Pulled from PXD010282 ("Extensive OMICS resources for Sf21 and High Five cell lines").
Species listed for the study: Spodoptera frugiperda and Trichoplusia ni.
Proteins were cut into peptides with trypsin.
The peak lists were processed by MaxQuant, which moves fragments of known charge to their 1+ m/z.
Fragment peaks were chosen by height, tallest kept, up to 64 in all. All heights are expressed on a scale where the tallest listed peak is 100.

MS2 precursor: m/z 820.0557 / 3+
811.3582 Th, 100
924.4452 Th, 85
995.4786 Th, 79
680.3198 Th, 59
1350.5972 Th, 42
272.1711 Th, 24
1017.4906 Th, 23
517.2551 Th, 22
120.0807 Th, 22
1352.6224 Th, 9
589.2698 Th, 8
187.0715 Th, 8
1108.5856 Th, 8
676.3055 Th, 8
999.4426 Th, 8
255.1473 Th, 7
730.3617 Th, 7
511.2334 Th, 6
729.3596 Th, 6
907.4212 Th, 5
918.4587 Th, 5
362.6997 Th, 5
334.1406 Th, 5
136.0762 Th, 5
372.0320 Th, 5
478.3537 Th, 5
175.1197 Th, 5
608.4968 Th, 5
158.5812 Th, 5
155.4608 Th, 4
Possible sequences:
- VVHTYEGSGSFGELALMYNMPR	0.90
Modified residues: none
Molecular formula: C109H164N28O33S2
Calculated monoisotopic mass: 2457.1457 Da
Explained intensity: 82%
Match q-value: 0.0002
Order taken from the database: V1-E6, G7-E13, N19-M20
Annotation:
| m/z | ion |
|---|---|
| 120.0807 | immonium F |
| 136.0762 | immonium Y |
| 175.1197 | y1 |
| 187.0715 | int. EG |
| 255.1473 | y2-NH3 |
| 272.1711 | y2 |
| 334.1406 | int. FGE |
| 517.2551 | y4 |
| 680.3198 | y5 |
| 729.3596 | b6 |
| 811.3582 | y6 |
| 907.4212 | y7-NH3 |
| 924.4452 | y7 |
| 995.4786 | y8 |
| 999.4426 | b10-H2O |
| 1350.5972 | b13 |